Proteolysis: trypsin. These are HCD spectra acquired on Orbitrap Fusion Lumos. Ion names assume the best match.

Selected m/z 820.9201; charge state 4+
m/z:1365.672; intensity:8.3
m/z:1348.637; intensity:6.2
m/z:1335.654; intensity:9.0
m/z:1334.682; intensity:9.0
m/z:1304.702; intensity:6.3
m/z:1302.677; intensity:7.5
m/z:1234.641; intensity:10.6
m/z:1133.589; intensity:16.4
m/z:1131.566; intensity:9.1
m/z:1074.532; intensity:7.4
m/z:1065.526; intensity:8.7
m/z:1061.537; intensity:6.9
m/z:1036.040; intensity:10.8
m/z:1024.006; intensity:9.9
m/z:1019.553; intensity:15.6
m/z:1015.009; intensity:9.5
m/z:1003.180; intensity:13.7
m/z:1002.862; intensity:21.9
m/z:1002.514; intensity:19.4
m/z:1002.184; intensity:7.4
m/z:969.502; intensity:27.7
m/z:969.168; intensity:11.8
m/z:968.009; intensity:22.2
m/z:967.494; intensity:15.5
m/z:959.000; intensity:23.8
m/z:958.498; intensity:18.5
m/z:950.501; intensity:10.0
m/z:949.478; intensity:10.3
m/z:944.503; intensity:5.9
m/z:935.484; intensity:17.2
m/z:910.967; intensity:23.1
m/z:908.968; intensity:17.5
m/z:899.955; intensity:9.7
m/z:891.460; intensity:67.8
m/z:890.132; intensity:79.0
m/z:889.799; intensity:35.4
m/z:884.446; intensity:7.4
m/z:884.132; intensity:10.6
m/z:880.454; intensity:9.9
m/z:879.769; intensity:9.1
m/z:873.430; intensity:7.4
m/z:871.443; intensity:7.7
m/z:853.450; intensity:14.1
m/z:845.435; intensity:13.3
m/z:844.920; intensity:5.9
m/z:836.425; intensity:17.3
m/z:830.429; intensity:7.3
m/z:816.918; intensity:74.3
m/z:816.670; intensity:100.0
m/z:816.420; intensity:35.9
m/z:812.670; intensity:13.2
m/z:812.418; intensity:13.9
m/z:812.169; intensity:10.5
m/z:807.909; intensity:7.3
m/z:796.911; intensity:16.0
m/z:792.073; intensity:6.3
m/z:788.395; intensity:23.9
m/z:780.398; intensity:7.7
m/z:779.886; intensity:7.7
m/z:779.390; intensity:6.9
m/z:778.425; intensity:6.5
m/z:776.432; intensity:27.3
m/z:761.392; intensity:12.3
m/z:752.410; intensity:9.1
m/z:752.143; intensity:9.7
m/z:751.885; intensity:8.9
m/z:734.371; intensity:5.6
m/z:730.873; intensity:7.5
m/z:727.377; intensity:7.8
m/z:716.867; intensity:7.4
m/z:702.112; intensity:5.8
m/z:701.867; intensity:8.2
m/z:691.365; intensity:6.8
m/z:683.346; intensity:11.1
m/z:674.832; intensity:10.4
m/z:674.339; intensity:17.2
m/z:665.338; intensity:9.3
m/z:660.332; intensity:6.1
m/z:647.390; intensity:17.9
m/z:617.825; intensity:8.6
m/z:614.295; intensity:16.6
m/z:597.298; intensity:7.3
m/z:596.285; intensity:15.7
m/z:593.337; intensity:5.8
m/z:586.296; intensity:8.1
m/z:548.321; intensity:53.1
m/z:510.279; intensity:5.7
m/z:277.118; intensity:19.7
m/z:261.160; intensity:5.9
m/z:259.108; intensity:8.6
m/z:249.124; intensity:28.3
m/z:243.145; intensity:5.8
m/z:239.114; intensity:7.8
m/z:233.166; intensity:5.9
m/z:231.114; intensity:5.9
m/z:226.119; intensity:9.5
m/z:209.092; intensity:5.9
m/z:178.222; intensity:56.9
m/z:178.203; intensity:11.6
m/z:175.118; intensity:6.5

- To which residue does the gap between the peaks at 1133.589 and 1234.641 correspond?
  Gap: 101.052 | Match: threonine (T) | Residue mass: 101.048

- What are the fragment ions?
  175.12	y1 +R
548.32	y4 +PYL
647.39	y5 +V
776.43	y6 +E
891.46	y7 +D
1019.55	y8 +K
510.28	y8^2
1133.59	y9 +N
1234.64	y10 +T
617.83	y10^2
1365.67	y11 +M
683.35	y11^2
761.39	y13^2 +GV
796.91	y14^2 +A
853.45	y15^2 +I
910.97	y16^2 +D
967.49	y17^2 +L
1036.04	y18^2 +H
889.80	y22^3
935.48	y23^3 +H
969.17	y24^3 +T
1002.18	y25^3 +V
277.12	b2 +EF
614.30	b5 +VTH
674.34	b10^2
730.87	b11^2 +L
788.40	b12^2 +D
844.92	b13^2 +I
880.45	b14^2 +A
908.97	b15^2 +G
958.50	b16^2 +V
1024.01	b17^2 +M
1074.53	b18^2 +T
1131.57	b19^2 +N
1002.51	y8-NH3
1348.64	y11-NH3
674.83	y11-NH3^2
959.00	y17-NH3^2
259.11	b2-H2O
596.29	b5-H2O
597.30	b9-NH3^2
665.34	b10-H2O^2
779.39	b12-H2O^2
779.89	b12-NH3^2
836.43	b13-NH3^2
871.44	b14-H2O^2
899.96	b15-H2O^2
949.48	b16-H2O^2
1015.01	b17-H2O^2
1065.53	b18-H2O^2
249.12	a2
586.30	a5
816.42	precursor-H2O^4
816.67	precursor-NH3^4
239.11	int TH
243.15	int NK
734.37	int PK[GG]WAH
816.92	precursor-NH3^4 13C
890.13	y22^3 13C
969.50	y24^3 13C

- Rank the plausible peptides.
  EFVTHPK[GG]WAHLDIAGVMTNKDEVPYLR 0.99

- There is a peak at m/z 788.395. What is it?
  At m/z 788.395: b12^2, corresponding to the first 12 residues (EFVTHPKWAHLD), charge 2+.

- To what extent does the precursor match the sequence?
  The theoretical value, m/z 820.9198, yields a relative error of +0.4 ppm.